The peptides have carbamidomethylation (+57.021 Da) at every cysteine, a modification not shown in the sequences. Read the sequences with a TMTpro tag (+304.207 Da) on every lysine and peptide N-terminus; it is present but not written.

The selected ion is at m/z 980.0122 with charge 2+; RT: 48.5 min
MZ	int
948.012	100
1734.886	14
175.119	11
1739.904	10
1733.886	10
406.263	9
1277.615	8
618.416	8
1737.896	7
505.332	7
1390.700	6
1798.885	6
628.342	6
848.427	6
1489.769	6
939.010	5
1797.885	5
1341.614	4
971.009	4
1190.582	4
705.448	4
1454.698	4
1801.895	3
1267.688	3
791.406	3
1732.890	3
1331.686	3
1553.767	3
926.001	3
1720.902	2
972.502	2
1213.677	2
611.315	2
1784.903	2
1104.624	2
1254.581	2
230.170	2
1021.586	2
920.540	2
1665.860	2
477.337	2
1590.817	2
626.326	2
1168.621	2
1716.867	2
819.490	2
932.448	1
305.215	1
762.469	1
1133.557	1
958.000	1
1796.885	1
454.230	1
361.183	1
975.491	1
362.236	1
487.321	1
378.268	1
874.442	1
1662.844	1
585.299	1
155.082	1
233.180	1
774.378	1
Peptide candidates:
- TVLSGGTTM[+15.9949]YPGIADR, 50%
- TVLSGGTTM[+15.9949]YPGLADR, 50%
Leucine and isoleucine cannot be told apart here.
Fragment ions for the first candidate: 175.119: y1 | 305.215: intact tag | 361.183: y3 | 378.268: a1 | 406.263: b1 | 454.230: int(PGIAD) | 477.337: a2 | 487.321: b2-H2O | 505.332: b2 | 611.315: y6-NH3 | 618.416: b3 | 628.342: y6 | 705.448: b4 | 762.469: b5 | 774.378: y7-NH3 | 791.406: y7 | 819.490: b6 | 874.442: y8-CH4SO | 920.540: b7 | 948.012: precursor-CH4SO++ | 971.009: precursor-H2O++ | 975.491: y9-CH4SO | 1021.586: b8 | 1104.624: b9-CH4SO | 1133.557: y11-CH4SO | 1168.621: b9 | 1190.582: y12-CH4SO | 1254.581: y12 | 1267.688: b10-CH4SO | 1277.615: y13-CH4SO | 1331.686: b10 | 1341.614: y13 | 1390.700: y14-CH4SO | 1454.698: y14 | 1489.769: y15-CH4SO | 1553.767: y15 | 1720.902: b15-CH4SO | 1784.903: b15

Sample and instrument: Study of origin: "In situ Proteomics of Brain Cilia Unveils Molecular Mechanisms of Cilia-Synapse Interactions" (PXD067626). Sample origin: Mus musculus. Experimental condition: extract: streptavidin-enriched biotinylated proteins; fraction: fraction 7. Enzymatic digestion was performed using trypsin. Fragmentation used: HCD.